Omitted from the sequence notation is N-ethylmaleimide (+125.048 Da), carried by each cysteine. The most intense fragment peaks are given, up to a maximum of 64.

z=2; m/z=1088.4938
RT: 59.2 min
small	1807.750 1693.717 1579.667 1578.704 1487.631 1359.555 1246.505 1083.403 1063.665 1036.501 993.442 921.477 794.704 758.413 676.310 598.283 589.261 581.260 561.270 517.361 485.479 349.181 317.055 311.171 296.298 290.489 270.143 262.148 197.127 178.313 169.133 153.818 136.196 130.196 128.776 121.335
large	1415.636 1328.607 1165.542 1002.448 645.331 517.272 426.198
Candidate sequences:
1) TAPVNDYSYEDYLQPASSR, 99%
PTMs: none | Calculated mass: 2174.9756 Da | Precursor error: -1.2 ppm | Cleavages seen: 15 of 18 | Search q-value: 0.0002 | Source protein: BY PROTMAP: gi|472583398|gb|EMS21041.1| biotin-[acetyl-CoA-carboxylase] ligase [Rhodosporidium toruloides NP11] gi|647401696|emb|CDR48051.1| RHTO0S16e00188g1_1 [Rhodosporidium toruloides] (FGENESH: predicted gene_9.114, A0A0K3CJR9) | Taxon: Rhodotorula toruloides
Annotation:
169.13 internal PV-CO
197.13 internal PV
262.15 y2
270.14 b3
311.17 internal PVN
349.18 y3
426.20 internal PVND
517.27 y5
581.26 b6-NH3
589.26 internal PVNDY
598.28 b6
645.33 y6
758.41 y7
921.48 y8
993.44 b9-H2O
1002.45 y17++
1036.50 y9
1165.54 y10
1328.61 y11
1415.64 y12
1578.70 y13
1693.72 y14
1807.75 y15

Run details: Species in the dataset: Yarrowia lipolytica and Rhodotorula toruloides. The digest was prepared with trypsin. Ion dissociation was performed by HCD.